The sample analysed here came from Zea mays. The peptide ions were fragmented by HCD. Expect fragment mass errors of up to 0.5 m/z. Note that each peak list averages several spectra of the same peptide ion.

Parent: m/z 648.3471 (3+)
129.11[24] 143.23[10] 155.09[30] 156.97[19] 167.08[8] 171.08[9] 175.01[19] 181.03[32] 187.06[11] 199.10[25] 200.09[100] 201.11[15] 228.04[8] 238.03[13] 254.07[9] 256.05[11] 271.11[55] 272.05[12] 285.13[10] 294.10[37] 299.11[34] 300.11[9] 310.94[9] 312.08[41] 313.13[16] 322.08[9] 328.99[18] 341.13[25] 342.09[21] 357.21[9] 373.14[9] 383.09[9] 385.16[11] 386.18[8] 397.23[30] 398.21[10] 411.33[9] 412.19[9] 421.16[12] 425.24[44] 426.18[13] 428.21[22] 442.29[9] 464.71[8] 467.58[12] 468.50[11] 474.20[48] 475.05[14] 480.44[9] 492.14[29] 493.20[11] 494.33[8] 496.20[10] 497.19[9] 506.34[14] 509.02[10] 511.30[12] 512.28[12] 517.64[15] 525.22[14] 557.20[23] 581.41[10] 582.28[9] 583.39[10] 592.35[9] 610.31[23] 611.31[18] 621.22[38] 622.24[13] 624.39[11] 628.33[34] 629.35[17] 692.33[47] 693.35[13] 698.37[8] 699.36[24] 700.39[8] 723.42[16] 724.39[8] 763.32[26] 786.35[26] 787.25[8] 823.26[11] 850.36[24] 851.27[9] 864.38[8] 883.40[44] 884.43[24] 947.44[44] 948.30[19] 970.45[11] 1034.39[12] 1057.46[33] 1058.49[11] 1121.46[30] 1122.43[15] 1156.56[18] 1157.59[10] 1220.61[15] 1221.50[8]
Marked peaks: 175.01: y1+ +R, 322.08: y2+ +M(ox), 421.16: y3+ +V, 492.14: y4+ +A, 621.22: y5+ +E, 692.33: y6+ +A, 763.32: y7+ +A, 850.36: y8+ +S, 947.44: y9+ +P, 1034.39: y10+ +S, 517.64: y10++, 1121.46: y11+ +S, 1220.61: y12+ +V, 129.11: b2+ +AG, 200.09: b3+ +A, 299.11: b4+ +V, 610.31: b7+ +PTL, 723.42: b8+ +I, 271.11: a4+, 474.20: y4-H2O+ or y9++, 493.20: y4+ iso1, 622.24: y5+ iso1, 693.35: y6+ iso1, 724.39: b8+ iso1, 851.27: y8+ iso1, 948.30: y9+ iso1, 1122.43: y11+ iso1, 1221.50: y12+ iso1
Peptide call: AGAVPTLIVSSPSAAEAVM(ox)R, probability 0.99
Modified residues: oxidation on M19
Elemental formula: C83H143N23O28S
Matched intensity: 39%
Cleavages seen: 16 of 19
Residues whose order the peaks leave open: A1-G2, P5-L7